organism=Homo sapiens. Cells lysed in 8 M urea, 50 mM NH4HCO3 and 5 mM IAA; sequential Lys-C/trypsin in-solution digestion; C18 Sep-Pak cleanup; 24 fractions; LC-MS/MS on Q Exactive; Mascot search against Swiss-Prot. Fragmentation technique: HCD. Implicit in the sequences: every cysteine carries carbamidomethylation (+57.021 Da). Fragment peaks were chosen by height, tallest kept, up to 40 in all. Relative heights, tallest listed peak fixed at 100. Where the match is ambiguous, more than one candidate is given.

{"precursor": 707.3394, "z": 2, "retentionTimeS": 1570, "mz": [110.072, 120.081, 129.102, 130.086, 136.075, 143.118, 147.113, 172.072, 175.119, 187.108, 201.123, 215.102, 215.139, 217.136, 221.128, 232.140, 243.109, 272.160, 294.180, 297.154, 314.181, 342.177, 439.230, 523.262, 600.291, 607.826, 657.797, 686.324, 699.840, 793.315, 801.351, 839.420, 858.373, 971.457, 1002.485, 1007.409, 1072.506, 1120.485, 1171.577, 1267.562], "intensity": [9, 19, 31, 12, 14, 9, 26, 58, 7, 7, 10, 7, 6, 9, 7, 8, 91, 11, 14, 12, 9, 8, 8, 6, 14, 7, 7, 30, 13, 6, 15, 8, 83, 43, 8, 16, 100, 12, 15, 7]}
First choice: GNAVTLGDYYQGR
Estimated confidence: 99%
Modifications: none | Monoisotopic mass: 1412.6684 Da | Precursor mass error: -3.0 ppm | Share of listed intensity explained: 66% | Species: Homo sapiens | Precursor neutral mass: 1412.664 Da
Marked peaks: 175.119 (y1 +R), 232.140 (y2 +G), 523.262 (y4 +YQ), 686.324 (y5 +Y), 801.351 (y6 +D), 858.373 (y7 +G), 971.457 (y8 +L), 1072.506 (y9 +T), 1171.577 (y10 +V), 172.072 (b2 +GN), 243.109 (b3 +A), 342.177 (b4 +V), 314.181 (a4), 201.123 (int(VT)), 215.139 (int(TL)), 272.160 (int(AVT)), 136.075 (Imm-Y)